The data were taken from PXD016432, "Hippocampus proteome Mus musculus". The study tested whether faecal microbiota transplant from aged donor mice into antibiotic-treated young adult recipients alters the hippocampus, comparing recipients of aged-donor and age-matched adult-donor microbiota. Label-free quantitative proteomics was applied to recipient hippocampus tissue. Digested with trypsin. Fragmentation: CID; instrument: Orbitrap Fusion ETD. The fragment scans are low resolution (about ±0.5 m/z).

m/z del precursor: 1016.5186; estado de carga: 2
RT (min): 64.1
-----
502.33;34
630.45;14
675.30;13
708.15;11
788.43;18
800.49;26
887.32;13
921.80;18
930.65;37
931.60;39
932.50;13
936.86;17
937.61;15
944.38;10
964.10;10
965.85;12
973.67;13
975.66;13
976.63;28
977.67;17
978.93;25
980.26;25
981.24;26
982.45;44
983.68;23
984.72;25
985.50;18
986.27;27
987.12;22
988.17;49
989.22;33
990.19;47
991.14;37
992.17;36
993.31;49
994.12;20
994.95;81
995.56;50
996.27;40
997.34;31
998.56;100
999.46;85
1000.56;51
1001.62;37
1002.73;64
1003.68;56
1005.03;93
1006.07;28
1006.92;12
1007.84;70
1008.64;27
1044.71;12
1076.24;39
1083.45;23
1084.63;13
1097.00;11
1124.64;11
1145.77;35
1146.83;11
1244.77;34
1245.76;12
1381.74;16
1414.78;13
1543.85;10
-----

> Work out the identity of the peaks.
y4+ (502.33); y5+ (630.45); b6+ (675.30); y13++ (708.15); b7+ (788.43); y7+ (800.49); b8+ (887.32); y17++ (930.65); y8+ (931.60); y8+ M+1 (932.50); parent-H2O++ (1007.84); y9+ (1044.71); y10+ (1145.77); y10+ M+1 (1146.83); y11+ (1244.77); y11+ M+1 (1245.76); y13+ (1414.78); y14+ (1543.85)

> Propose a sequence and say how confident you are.
[Carbamyl]-EANMEGIVTIMGLKPETR (good, 85%); else something else (speculative, 15%)